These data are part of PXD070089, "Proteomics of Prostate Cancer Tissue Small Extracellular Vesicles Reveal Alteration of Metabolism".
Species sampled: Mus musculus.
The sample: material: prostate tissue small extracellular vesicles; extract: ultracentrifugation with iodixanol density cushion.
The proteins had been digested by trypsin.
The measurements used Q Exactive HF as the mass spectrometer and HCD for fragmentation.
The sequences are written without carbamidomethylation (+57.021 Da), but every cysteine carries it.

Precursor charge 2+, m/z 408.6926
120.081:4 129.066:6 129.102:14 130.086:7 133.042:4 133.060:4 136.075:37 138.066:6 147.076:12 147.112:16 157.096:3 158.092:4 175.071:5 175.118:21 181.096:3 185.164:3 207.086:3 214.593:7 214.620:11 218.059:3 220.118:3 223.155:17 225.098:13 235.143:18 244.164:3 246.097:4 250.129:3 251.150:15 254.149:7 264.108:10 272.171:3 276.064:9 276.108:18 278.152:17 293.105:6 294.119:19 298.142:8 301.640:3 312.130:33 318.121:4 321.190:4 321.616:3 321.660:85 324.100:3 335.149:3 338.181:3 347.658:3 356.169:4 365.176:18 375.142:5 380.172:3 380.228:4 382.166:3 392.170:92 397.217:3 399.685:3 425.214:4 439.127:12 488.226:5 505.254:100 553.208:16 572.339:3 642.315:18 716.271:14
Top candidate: SSHLGCR (prob. 99%)
Modifications: only the fixed ones; Chemical formula: C31H53N13O11S; Precursor error: -0.2 ppm; Bonds covered: 6 of 6; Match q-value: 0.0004; Specificity: one end was not made by the enzyme
Annotation: 133.042 imm. C(cam), 147.076 a2, 158.092 y1-NH3, 175.071 b2, 175.118 y1, 207.086 SH-H2O internal, 218.059 GC internal, 223.155 HL-CO internal, 225.098 SH internal, 251.150 HL internal, 294.119 b3-H2O, 312.130 b3, 318.121 y2-NH3, 321.660 y5(2+), 335.149 y2, 338.181 SHL internal, 356.169 y6-H2O(2+), 365.176 y6(2+), 375.142 y3-NH3, 392.170 y3, 397.217 a4, 399.685 p-H2O(2+), 425.214 b4, 488.226 y4-NH3, 505.254 y4, 642.315 y5